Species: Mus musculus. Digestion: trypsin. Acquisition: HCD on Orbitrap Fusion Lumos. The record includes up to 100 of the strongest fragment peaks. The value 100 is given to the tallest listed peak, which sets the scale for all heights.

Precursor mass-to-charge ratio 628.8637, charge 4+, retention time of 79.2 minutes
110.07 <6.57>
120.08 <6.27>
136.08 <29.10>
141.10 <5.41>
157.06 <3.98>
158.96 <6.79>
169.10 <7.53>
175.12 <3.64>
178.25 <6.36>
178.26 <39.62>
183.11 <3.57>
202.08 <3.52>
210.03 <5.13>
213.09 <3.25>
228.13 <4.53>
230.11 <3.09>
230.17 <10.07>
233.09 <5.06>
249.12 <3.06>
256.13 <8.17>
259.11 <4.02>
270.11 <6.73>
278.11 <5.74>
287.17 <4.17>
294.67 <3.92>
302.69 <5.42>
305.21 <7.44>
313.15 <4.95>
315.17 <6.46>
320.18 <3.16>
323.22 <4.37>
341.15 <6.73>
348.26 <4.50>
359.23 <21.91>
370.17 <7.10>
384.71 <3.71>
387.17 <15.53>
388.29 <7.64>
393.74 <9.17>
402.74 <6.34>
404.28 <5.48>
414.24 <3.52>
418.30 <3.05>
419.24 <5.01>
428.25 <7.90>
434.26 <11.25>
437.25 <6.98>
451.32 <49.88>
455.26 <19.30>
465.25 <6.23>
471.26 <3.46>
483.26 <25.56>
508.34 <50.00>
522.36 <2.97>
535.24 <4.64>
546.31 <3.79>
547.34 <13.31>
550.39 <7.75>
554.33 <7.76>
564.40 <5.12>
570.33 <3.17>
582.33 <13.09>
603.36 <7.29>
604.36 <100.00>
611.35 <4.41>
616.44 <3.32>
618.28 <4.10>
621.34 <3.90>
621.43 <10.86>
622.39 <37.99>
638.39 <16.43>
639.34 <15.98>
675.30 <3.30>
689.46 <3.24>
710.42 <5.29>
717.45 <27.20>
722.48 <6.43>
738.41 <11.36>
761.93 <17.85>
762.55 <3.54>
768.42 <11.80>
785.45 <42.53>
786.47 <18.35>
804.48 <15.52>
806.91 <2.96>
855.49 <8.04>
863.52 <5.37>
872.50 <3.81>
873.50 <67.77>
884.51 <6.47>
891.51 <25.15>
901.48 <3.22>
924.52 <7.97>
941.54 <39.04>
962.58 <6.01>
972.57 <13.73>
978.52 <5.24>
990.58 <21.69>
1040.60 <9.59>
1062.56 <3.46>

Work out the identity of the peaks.
136.08: imm Y, 141.10: int(PA-CO), 169.10: int(PA), 202.08: int(SGG), 228.13: int(GGL), 256.13: int(PAS), 278.11: int(YN), 305.21: tag ion, 313.15: int(PASG), 315.17: int(SGGL), 370.17: int(PASGG), 384.71: y4-NH3(2+), 434.26: b1, 451.32: y1, 483.26: int(PASGGL), 508.34: y2, 547.34: b2, 604.36: b3, 622.39: y3, 689.46: a4, 717.45: b4, 761.93: y13(2+), 768.42: y4-NH3, 785.45: y4, 786.47: b5-H2O, 804.48: b5, 863.52: a6, 873.50: b6-H2O, 884.51: y5, 891.51: b6, 924.52: y6-NH3, 941.54: y6, 962.58: a7, 972.57: b7-H2O, 990.58: b7, 1040.60: y7

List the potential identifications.
[TMTpro]-ELGLSSVPASGGLVGVYNGK[TMTpro]
Confidence in the match: high, 99%

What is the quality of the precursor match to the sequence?
Calculated m/z 628.8621 implies an error of +2.5 ppm.

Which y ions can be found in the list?
y1, y2, y3, y4, y5, y6, y7 and y13.

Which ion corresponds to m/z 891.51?
The ion b6 gives the peak at m/z 891.51; it corresponds to the first 6 residues (ELGLSS), charge 1+.